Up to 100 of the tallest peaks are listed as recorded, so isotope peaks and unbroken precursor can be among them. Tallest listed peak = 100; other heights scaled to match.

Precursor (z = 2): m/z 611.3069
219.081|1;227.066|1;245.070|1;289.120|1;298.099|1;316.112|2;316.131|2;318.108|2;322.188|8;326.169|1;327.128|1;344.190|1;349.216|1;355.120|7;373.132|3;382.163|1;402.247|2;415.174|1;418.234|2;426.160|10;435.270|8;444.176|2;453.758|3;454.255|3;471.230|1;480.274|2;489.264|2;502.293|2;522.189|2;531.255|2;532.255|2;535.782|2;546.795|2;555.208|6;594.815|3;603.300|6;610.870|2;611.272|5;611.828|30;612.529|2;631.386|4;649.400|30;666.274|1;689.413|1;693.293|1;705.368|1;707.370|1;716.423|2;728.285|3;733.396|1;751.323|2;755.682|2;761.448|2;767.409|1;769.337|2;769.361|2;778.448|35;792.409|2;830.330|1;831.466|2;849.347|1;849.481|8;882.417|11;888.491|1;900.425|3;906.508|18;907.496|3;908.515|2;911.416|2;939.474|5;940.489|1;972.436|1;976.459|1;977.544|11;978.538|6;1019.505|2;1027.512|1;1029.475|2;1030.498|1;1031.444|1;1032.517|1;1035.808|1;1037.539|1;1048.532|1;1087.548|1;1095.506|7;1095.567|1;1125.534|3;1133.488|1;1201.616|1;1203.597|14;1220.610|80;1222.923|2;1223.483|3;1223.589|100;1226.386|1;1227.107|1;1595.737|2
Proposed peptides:
* EDAGAEK(hib)IFR (90%)
Modified residues: hydroxyisobutyrylation on K7
Formula: C53H84N14O19
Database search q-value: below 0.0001
From protein: Protein unc-45 homolog A (Unc45a, Q99KD5)
Protein positions: 184-193
Neutral mass: 1220.599 Da
Explained peaks: 227.066 b2-H2O, 298.099 b3-H2O, 316.112 b3, 322.188 y2, 355.120 b4-H2O, 373.132 b4, 426.160 b5-H2O, 435.270 y3, 444.176 b5, 453.758 y7²⁺, 454.255 y7²⁺ isotope, 480.274 y8-H2O²⁺, 546.795 y9²⁺, 555.208 b6-H2O, 649.400 y4, 769.337 b7-H2O, 778.448 y5, 831.466 y6-H2O, 849.481 y6, 882.417 b8-H2O, 888.491 y7-H2O, 900.425 b8, 906.508 y7, 977.544 y8, 1029.475 b9-H2O

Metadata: The sample was prepared from Mus musculus. Digestion: trypsin. Spectra from timsTOF Pro. These are deconvoluted peaks, so an ion of higher charge, the precursor included, can appear at its 1+ m/z.